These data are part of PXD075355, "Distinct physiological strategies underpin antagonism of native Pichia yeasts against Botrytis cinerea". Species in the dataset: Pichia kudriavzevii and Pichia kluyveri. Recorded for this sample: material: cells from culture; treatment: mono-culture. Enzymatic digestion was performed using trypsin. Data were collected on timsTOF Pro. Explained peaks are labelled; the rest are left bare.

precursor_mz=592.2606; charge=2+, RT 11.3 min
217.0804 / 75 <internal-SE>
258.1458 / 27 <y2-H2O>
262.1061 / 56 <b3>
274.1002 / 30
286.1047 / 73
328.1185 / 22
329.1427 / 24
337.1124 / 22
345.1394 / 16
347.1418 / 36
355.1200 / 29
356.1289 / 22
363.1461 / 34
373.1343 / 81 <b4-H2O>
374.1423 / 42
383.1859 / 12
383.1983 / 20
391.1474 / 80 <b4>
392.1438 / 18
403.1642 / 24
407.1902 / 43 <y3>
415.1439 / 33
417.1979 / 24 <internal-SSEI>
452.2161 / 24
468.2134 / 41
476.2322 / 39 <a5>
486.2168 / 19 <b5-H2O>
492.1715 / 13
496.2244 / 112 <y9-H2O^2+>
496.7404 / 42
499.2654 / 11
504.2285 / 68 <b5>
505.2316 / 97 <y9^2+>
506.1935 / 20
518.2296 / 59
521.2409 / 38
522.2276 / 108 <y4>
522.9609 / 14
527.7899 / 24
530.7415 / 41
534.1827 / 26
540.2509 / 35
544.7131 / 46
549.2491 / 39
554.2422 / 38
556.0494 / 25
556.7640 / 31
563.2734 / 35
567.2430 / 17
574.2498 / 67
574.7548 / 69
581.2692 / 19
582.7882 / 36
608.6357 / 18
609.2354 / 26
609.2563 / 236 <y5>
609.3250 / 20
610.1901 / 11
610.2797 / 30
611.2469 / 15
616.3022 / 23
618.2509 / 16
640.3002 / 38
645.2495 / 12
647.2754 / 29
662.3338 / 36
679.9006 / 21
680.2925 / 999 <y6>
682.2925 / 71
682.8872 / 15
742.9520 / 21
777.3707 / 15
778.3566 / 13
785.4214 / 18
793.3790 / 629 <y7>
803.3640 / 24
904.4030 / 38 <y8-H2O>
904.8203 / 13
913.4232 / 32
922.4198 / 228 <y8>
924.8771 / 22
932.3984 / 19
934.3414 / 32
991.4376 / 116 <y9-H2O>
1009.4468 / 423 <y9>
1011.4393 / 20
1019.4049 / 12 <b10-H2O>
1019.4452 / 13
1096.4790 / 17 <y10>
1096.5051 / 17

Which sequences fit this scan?
- SSSEIASDMEK - high